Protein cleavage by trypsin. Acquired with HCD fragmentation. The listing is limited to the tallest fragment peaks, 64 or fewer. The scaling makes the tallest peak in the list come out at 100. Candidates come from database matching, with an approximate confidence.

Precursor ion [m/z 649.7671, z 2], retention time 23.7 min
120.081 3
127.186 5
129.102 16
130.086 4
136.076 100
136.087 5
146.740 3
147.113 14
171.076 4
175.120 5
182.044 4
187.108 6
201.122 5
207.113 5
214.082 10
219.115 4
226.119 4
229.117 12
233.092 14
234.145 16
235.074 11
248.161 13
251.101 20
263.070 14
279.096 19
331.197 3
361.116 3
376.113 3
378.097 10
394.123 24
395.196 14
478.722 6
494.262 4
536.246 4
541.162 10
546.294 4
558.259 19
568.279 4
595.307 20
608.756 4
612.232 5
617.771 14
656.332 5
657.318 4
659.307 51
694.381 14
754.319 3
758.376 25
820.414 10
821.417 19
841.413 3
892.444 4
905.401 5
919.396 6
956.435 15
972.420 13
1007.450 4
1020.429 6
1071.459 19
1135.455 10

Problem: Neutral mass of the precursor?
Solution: Taking the proton mass 1.00728 off the m/z and then multiplying by 2 gives 1297.520 Da.

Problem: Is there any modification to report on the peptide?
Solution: Yes. To report: oxidation on M4 and oxidation on M8.

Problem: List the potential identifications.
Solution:
1) YDDM(ox)VTYM(ox)TK - confident, 99%

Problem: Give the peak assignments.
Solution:
ion	m/z
y1-H2O	129.102
y1-NH3	130.086
imm. Y	136.076
y1	147.113
internal VT	201.122
internal DM(ox)-CO	235.074
y2	248.161
a2	251.101
internal DM(ox)	263.070
b2	279.096
y3-CH4SO	331.197
b3-H2O	376.113
internal DDM(ox)	378.097
b3	394.123
y3	395.196
y4-CH4SO	494.262
b4	541.162
y4	558.259
y5-CH4SO	595.307
p-CH4SO++	617.771
y5	659.307
y6-CH4SO	694.381
y6	758.376
y7-CH4SO	841.413
y7	905.401
y8-CH4SO	956.435
y8	1020.429
y9-CH4SO	1071.459
y9	1135.455

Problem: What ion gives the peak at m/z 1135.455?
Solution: m/z: 1135.455 | Ion: y9 | Description: the last 9 residues (DDMVTYMTK), charge 1+

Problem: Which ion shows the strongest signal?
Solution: The ion imm. Y accounts for m/z 136.076: the immonium ion of tyrosine.